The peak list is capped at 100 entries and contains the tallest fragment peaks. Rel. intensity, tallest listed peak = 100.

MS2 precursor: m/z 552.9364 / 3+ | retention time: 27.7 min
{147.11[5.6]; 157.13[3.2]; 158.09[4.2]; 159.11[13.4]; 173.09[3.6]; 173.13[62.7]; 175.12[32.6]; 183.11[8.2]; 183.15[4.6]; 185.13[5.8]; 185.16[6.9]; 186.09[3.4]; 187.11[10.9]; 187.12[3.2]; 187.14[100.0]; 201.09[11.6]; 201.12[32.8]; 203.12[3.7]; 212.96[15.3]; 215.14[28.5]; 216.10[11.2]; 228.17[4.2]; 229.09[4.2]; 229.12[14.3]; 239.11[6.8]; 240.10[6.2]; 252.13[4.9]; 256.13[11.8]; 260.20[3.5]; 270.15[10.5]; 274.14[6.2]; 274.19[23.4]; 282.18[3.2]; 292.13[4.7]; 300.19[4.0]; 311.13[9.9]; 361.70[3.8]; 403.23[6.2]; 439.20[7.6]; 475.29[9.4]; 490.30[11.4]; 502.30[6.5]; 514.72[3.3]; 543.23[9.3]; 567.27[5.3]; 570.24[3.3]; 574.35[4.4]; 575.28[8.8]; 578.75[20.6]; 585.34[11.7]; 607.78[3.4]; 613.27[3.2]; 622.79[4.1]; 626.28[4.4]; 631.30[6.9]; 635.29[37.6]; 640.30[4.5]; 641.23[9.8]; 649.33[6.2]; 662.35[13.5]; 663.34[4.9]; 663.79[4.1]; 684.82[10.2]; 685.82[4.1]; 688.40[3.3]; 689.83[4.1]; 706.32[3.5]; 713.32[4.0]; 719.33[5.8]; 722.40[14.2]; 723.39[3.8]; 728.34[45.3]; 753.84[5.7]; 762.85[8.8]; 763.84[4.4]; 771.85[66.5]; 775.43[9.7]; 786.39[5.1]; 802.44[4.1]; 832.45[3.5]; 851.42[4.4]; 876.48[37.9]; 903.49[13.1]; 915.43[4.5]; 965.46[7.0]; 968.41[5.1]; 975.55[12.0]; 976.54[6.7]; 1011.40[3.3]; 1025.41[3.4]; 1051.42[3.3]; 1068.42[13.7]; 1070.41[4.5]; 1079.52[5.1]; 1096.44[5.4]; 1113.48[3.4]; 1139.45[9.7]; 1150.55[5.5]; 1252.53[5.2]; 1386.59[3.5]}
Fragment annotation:
y(1) +R	175.12
y(2) +V	274.19
y(3) +E	403.23
y(4) +V	502.30
y(5) +M(+15.99)	649.33
y(6) +H	786.39
y(7) +E	915.43
y(10)²⁺ +ANN	607.78
b(2) +TL	215.14
y(1)-NH3	158.09
y(5)-CH4SO	585.34
y(9)-CH4SO	1079.52
y(11)-NH3²⁺	663.79
y(12)-NH3²⁺	713.32
a(2)	187.14
Sequences that fit:
- TLVEANNEHM(+15.99)VEVR	confident
PTMs: oxidation on M10 | Monoisotopic mass: 1655.7937 Da | Precursor error: -3.8 ppm | Share of listed intensity explained: 23% | Precursor neutral mass: 1655.787 Da | Order not fixed by the main ion series: T1-L2, V3-E4, A5-N7

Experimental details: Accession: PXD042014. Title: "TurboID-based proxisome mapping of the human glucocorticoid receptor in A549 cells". Taxonomy: Homo sapiens. Experimental condition: strain: A549; material: cells; extract: streptavidin pull-down of biotinylated proteins. Protein digestion was performed with trypsin. Fragment spectra were generated by HCD and measured on Q Exactive HF.